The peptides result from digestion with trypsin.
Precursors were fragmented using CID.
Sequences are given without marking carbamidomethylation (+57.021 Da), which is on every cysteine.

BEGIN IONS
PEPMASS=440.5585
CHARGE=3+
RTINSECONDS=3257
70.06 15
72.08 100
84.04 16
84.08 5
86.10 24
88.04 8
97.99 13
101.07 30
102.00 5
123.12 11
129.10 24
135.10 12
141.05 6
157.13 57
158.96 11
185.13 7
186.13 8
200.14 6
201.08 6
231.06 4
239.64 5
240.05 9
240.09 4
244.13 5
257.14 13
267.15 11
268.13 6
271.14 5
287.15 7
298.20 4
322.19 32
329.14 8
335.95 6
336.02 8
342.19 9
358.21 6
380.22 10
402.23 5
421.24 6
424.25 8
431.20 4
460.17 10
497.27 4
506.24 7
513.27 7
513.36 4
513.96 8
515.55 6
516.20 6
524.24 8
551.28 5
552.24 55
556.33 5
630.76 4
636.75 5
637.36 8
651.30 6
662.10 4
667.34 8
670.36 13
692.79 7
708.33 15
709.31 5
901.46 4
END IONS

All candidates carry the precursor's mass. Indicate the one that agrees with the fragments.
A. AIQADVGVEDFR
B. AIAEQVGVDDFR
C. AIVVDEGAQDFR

B, namely AIAEQVGVDDFR. b and y ions matched to peaks: 2 for A, 6 for B and 2 for C.

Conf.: 99%
Ions assigned: 72.08 -> Imm-V, 84.04 -> Imm-E-H2O, 86.10 -> Imm-L/I, 88.04 -> Imm-D, 157.13 -> a2, 185.13 -> b2, 322.19 -> y2, 513.27 -> b5, 524.24 -> y9-NH3++, 552.24 -> y4, 651.30 -> y5, 708.33 -> y6